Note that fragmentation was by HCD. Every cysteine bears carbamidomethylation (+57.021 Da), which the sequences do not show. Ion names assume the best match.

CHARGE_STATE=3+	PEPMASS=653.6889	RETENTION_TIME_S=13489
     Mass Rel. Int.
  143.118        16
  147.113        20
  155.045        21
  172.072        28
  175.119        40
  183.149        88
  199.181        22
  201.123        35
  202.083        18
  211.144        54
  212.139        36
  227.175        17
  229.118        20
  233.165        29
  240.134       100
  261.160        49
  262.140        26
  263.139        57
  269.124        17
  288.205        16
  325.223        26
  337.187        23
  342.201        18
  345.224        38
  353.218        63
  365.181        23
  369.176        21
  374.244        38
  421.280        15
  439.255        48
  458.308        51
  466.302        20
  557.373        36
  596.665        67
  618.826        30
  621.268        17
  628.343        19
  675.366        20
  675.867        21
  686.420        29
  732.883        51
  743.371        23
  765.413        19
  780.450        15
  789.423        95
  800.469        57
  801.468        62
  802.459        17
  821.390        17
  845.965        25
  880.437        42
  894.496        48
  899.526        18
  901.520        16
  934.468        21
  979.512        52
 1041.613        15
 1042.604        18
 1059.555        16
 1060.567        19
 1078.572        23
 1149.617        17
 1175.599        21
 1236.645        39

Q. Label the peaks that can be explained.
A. y(1)+ = 147.11, y(2)+ = 262.14, y(6)+ = 765.41, y(7)+ = 880.44, y(8)+ = 979.51, y(9)+ = 1078.57, y(10)+ = 1149.62, y(11)+ = 1236.65, y(11)++ = 618.83, y(12)++ = 675.37, y(13)++ = 732.88, y(14)++ = 789.42, y(15)++ = 845.97, y(16)++ = 894.50, y(16)+++ = 596.67, b(2)+ = 172.07, b(3)+ = 269.12, y(9)-H2O+ = 1060.57, b(2)-NH3+ = 155.05, b(4)-NH3+ = 365.18, internal-LLD = 342.20, internal-PLLD = 439.26, y(12)++ 13C = 675.87

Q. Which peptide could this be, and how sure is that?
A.
  GNPLLDISAVVDKDFLDK [firm, 99%]